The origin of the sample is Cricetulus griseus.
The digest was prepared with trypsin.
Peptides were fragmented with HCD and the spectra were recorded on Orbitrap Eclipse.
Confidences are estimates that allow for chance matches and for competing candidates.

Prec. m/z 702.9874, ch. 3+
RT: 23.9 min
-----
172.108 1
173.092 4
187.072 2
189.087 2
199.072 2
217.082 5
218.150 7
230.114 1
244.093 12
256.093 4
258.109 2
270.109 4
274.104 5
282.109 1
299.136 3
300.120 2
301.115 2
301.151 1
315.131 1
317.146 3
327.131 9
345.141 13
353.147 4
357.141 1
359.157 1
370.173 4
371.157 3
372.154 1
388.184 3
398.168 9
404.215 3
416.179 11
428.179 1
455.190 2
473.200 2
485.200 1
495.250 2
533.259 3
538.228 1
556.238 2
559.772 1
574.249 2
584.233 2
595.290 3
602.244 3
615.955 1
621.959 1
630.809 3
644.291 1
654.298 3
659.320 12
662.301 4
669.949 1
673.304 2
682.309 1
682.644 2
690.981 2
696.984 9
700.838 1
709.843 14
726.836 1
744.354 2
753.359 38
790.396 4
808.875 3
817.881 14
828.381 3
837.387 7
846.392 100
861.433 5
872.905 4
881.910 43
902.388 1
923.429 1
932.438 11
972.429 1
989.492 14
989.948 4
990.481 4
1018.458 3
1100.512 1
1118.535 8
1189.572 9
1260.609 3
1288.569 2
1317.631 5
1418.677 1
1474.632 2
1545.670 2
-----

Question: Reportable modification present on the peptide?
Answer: None to report.

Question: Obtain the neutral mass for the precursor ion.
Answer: 2105.940 Da; that is (m/z − 1.00728) times 3.

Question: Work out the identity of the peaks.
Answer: 846.392 (y18++); 881.910 (y19++); 753.359 (y16++); 817.881 (y17++); 709.843 (y15++); 989.492 (y10+); 345.141 (b4+); 244.093 (b3+); 659.320 (y14++); 932.438 (y20++); 416.179 (b5+); 1189.572 (y12+); 398.168 (b5-H2O+); 696.984 (parent-H2O+++); 327.131 (b4-H2O+); 1118.535 (y11+); 218.150 (y2+); 837.387 (y18-H2O++); 861.433 (y8+); 1317.631 (y14+); 274.104 (GDT internal); 217.082 (DT internal); 256.093 (GDT-H2O internal); 662.301 (y6+); 790.396 (y7+); 989.948 (y21++); 872.905 (y19-H2O++); 173.092 (TA internal); 595.290 (y12++); 808.875 (y17-H2O++); 388.184 (a5+); 404.215 (y4+); 317.146 (a4+); 602.244 (b7+); 630.809 (y13++); 533.259 (y5+); 1260.609 (y13+); 1018.458 (y22++); 495.250 (y10++); 189.087 (ST internal); 584.233 (b7-H2O+); 199.072 (DT-H2O internal); 473.200 (b6+); 574.249 (a7+); 744.354 (y16-H2O++); 455.190 (b6-H2O+); 258.109 (AGE internal); 187.072 (GE internal); 559.772 (y11++); 230.114 (TAG internal); 923.429 (y20-H2O++); 644.291 (y6-H2O+); 1418.677 (y15+); 621.959 (y20+++); 700.838 (y15-H2O++); 359.157 (TAGE internal); 301.151 (TGAA internal)

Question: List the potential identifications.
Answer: AGDTAGESTGAAEGAAKEEGEAK (prob. 99%)